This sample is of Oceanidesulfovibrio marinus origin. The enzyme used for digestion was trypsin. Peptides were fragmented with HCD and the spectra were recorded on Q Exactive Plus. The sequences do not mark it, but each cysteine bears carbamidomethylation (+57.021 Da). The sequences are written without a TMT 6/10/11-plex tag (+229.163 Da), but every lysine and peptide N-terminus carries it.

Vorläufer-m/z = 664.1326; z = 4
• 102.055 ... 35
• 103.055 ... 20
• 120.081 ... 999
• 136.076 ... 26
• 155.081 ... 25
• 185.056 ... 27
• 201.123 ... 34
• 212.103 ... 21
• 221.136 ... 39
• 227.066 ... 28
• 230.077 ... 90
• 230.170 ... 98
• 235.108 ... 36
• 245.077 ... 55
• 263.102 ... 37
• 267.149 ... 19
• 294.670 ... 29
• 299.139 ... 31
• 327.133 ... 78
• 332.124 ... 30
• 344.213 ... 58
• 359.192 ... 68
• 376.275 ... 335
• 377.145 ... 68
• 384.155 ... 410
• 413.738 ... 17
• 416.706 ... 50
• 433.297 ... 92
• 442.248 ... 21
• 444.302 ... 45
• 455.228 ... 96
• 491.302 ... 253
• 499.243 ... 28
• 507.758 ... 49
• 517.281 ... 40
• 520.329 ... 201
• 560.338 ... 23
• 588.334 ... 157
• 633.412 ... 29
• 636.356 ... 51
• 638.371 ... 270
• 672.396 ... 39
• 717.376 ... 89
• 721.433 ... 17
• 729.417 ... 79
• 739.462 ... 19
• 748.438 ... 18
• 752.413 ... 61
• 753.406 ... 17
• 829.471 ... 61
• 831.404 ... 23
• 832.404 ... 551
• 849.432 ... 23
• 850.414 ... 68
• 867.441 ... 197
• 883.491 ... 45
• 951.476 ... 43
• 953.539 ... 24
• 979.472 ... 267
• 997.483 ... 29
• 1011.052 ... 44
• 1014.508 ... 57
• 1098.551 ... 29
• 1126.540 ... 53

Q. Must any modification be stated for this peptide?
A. Yes. What should be reported: deamidation on N17.

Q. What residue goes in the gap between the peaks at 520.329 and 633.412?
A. The difference is 113.083, which corresponds to leucine or isoleucine (L/I), residue mass 113.084.

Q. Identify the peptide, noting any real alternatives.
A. LTPMGPGISELRPVLDN[+0.9840]LSGK
ID confidence: 0.99

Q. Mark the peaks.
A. 376.275 y1, 520.329 y3, 230.170 cleaved tag, 433.297 y2, 729.417 b5, 829.471 y13 2+, 883.491 b7, 444.302 b2, 1011.052 b17 2+, 672.396 b4, 102.055 imm E, 633.412 y4, 953.539 b16 2+, 748.438 y5, 721.433 y11 2+

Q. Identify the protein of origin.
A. OmpA-like domain-containing protein (DQK91_12675, A0A6P1ZG84), residues 118 to 138.